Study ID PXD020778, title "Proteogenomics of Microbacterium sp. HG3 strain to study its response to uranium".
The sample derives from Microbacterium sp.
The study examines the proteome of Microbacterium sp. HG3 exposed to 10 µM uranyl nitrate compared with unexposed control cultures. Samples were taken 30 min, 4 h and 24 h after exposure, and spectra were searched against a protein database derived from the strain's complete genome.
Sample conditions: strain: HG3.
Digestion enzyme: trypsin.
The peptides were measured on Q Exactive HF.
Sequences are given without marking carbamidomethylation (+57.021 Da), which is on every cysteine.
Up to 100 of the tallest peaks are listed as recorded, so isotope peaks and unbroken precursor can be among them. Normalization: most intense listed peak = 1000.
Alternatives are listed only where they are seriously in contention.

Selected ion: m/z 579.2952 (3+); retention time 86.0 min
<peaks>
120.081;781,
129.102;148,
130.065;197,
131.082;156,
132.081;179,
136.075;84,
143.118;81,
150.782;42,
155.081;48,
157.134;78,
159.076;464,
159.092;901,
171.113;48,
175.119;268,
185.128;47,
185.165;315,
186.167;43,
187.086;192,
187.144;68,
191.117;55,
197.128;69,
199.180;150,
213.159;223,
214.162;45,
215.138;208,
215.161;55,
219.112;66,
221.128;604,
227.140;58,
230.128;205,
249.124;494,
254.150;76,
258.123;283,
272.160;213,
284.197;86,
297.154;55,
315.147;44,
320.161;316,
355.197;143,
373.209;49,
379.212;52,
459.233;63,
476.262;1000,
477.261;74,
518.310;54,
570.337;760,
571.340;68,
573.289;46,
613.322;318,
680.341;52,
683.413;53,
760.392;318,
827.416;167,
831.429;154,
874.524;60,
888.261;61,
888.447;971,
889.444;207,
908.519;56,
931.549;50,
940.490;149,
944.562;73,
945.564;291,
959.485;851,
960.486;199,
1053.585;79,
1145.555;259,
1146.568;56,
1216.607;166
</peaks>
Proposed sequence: TGITFAWAGAFHPGFR (99%)
Modifications: none
Formula: C84H114N22O19
Calculated monoisotopic mass: 1734.8631 Da
Error: +0.4 ppm
Intensity explained: 72%
Bond coverage: 13 of 15
Residues whose order the peaks leave open: T1-G2, G14-F15
Fragment annotation: 120.081 [imm. F]; 131.082 [a2]; 143.118 [GI-CO internal]; 155.081 [PG internal]; 159.076 [b2]; 159.092 [imm. W]; 171.113 [GI internal]; 175.119 [y1]; 187.144 [IT-CO internal]; 191.117 [FA-CO internal]; 197.128 [IT-H2O internal]; 215.138 [IT internal]; 219.112 [FA internal]; 221.128 [TF-CO internal]; 230.128 [AW-CO internal]; 249.124 [TF internal]; 254.150 [b3-H2O]; 258.123 [AW internal]; 272.160 [b3]; 315.147 [WAG internal]; 320.161 [TFA internal]; 355.197 [b4-H2O]; 373.209 [b4]; 379.212 [y3]; 459.233 [y4-NH3]; 476.262 [y4]; 573.289 [y10²⁺]; 613.322 [y5]; 760.392 [y6]; 831.429 [y7]; 888.447 [y8]; 889.444 [y8+i]; 959.485 [y9]; 960.486 [y9+i]; 1145.555 [y10]; 1146.568 [y10+i]; 1216.607 [y11]